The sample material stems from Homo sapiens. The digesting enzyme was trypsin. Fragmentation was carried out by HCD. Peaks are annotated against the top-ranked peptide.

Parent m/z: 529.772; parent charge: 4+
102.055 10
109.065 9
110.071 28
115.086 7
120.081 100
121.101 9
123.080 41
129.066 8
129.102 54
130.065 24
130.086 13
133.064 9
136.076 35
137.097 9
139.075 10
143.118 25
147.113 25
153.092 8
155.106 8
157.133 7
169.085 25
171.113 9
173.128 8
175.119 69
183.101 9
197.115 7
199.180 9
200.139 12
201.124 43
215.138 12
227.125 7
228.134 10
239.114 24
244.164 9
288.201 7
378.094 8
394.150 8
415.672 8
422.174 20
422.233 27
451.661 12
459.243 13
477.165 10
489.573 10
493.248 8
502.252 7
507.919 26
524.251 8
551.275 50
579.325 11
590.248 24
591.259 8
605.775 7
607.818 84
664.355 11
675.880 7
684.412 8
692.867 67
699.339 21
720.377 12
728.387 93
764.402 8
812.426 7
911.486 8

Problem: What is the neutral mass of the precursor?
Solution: The neutral mass is 2115.059 Da, from (m/z − 1.00728) × 4.

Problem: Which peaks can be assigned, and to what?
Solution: 120.081 F immonium | 728.387 y12++ | 607.818 y9++ | 175.119 y1 | 692.867 y11++ | 551.275 y8++ | 110.071 H immonium | 422.233 y6++ | 143.118 GL-CO internal | 590.248 b5 | 459.243 y3 | 664.355 y10++ | 477.165 b4 | 102.055 E immonium | 171.113 GL internal | 378.094 DDM(+15.99) internal | 129.066 AG internal

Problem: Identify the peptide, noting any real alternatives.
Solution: VDDM(+15.99)LAAGLLEELRDFHR
Match probability: 0.90
Other contenders: none

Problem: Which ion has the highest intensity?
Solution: For m/z 120.081, the assignment is F immonium: the immonium ion of phenylalanine.

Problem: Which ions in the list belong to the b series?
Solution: b4 and b5.

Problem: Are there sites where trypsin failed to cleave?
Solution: Yes; the enzyme missed 1, after R14.